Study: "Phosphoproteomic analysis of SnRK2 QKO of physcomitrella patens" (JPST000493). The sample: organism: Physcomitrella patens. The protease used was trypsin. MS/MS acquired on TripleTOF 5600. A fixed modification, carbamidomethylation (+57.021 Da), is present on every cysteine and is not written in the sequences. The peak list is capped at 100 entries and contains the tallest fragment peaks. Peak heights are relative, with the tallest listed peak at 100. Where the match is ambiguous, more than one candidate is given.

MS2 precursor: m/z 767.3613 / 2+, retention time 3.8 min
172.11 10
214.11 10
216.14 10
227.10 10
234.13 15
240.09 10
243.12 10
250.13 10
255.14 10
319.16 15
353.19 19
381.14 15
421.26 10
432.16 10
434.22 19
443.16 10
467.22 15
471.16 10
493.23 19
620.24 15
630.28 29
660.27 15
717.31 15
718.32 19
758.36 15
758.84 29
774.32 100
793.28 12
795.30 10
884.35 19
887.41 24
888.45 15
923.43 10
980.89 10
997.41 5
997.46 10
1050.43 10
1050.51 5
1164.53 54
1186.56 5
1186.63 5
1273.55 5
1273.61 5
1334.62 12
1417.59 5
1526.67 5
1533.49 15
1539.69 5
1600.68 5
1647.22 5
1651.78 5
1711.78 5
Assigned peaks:
319.16,y3
660.27,y6
717.31,y7
774.32,y8
887.41,y9
1164.53,y11
1334.62,y13
240.09,b3-NH3
353.19,b4-NH3
467.22,b5-NH3
630.28,b6-NH3
172.11,a2
758.36,precursor-H2O++
758.84,precursor-NH3++
227.10,internal PE
Match: QAGINYIGGPEDGDK
Estimated confidence: low
Close rivals: QAGINYLGGPEDGDK (low)
I/L variants: identical fragment masses.